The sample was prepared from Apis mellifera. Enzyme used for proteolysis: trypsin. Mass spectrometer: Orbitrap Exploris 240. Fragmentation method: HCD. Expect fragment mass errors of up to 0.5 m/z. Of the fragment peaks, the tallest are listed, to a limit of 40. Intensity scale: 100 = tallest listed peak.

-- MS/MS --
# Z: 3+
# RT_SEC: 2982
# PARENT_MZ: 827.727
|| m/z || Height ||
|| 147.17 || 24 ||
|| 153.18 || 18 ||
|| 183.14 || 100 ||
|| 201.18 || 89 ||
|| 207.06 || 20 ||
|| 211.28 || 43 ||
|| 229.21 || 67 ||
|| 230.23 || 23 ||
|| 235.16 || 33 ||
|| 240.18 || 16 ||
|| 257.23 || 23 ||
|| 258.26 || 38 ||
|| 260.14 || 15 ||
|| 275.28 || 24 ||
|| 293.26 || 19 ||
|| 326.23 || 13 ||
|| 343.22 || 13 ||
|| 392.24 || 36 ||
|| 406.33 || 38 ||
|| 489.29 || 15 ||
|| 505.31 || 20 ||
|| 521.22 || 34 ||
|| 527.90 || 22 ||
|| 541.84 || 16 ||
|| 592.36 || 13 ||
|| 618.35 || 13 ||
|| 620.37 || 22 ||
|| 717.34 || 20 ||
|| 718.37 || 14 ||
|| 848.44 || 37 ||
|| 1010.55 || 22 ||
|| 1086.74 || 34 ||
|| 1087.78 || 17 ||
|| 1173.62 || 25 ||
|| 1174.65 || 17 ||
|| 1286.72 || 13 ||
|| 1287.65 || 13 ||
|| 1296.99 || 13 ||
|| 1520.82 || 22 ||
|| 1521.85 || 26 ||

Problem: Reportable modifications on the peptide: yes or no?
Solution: No, there is none to report.

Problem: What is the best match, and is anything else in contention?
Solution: LPPMYEVMPHLYFNDEVMQK
Certainty: 0.99

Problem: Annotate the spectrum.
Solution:
y1	147.17
a2	183.14
b2	211.28
y2-H2O	257.23
y2-NH3	258.26
y2	275.28
y3	406.33
y4	505.31
y8	1010.55
y9	1173.62
y9 13C	1174.65
y10	1286.72
y10 13C	1287.65
y12	1520.82

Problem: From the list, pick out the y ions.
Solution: y1, y2, y3, y4, y8, y9, y10 and y12.

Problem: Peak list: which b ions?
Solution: b2.